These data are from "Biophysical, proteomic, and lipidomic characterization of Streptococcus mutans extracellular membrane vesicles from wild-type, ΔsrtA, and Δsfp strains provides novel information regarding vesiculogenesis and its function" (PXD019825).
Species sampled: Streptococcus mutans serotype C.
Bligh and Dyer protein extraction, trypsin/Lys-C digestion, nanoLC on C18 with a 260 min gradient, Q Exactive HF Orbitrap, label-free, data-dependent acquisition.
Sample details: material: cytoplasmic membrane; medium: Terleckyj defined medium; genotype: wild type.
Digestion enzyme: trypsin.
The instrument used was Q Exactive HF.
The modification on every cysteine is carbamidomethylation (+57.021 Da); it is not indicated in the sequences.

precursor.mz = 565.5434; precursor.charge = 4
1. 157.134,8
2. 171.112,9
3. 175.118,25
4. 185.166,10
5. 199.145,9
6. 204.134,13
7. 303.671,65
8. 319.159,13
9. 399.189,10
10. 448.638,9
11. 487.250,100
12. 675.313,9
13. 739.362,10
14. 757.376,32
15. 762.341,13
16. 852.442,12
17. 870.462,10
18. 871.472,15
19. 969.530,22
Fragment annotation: 171.112 (int(GI)), 199.145 (int(VV)), 204.134 (y2), 319.159 (y3), 399.189 (int(PSDV)), 487.250 (y5), 675.313 (y7), 739.362 (b8-H2O), 757.376 (b8), 762.341 (y8), 852.442 (b9-H2O), 870.462 (b9), 969.530 (b10)
Interpretation: IPSDVTSGIVVLSTQSGMPADGK
Assignment confidence: 0.90
Formula: C96H163N25O35S | Error: -0.8 ppm | Explained intensity: 67% | Bond coverage: 8 of 22 | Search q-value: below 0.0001 | Source protein: Serine protease HtrA (htrA, Q8DRQ6) | Protein's organism: Streptococcus mutans